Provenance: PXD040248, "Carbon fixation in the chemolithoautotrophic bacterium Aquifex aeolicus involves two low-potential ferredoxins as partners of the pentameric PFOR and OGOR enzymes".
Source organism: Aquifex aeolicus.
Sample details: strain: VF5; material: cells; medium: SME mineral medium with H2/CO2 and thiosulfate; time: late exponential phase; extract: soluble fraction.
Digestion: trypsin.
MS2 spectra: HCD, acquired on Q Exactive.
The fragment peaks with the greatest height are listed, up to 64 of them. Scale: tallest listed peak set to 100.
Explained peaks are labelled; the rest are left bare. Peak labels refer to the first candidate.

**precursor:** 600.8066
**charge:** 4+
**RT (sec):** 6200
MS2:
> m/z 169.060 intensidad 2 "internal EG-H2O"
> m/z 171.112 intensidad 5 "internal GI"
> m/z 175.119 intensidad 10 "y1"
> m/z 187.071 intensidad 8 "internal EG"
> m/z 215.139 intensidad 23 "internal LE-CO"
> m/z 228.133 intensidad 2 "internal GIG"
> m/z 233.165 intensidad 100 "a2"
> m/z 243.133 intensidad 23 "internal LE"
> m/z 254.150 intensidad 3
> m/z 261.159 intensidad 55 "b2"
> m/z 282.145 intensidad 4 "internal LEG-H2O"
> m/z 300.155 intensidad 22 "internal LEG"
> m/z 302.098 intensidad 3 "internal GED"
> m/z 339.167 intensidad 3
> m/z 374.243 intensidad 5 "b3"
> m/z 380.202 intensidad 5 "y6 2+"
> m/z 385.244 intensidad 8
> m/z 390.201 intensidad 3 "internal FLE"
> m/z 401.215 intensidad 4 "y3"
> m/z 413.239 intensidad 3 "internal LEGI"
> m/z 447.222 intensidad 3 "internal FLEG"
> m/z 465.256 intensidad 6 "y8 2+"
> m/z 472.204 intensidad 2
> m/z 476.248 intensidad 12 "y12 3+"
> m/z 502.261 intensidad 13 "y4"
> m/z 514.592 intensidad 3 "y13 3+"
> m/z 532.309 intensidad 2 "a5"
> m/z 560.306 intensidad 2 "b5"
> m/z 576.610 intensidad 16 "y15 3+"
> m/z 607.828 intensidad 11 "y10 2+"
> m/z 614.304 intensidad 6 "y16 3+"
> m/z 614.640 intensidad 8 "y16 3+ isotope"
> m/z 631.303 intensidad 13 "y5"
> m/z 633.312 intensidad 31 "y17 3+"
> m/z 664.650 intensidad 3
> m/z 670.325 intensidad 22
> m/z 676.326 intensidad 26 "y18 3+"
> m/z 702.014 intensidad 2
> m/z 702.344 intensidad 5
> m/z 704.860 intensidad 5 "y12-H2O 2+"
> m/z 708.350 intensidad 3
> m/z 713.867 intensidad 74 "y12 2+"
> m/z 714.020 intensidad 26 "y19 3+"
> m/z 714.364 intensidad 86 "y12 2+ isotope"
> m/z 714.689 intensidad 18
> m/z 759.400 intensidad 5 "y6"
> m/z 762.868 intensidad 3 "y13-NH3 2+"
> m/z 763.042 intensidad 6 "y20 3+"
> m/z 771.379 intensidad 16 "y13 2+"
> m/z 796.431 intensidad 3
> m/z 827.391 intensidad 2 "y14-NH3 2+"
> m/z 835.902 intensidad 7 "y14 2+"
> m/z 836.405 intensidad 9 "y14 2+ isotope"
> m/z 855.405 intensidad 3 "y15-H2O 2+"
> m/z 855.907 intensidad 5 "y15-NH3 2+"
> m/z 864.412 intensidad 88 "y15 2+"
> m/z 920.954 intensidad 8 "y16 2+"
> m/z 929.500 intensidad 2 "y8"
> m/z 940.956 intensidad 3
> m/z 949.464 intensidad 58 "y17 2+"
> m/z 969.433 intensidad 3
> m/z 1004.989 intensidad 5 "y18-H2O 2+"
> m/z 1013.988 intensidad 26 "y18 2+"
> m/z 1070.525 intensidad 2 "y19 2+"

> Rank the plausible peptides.
LFLEGIGEDPDREGLKETPER [near certain, 99%]

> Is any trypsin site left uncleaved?
Missed cleavages: 2; C-terminal to R12 and K16.

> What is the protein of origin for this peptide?
GTP cyclohydrolase 1 (folE, O66603), residues 14 to 34.

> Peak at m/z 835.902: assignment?
The m/z 835.902 peak is y14 2+, meaning the last 14 residues (EDPDREGLKETPER), charge 2+.

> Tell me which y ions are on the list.
y1, y3, y4, y5, y6, y8, y10, y12, y13, y14, y15, y16, y17, y18, y19 and y20.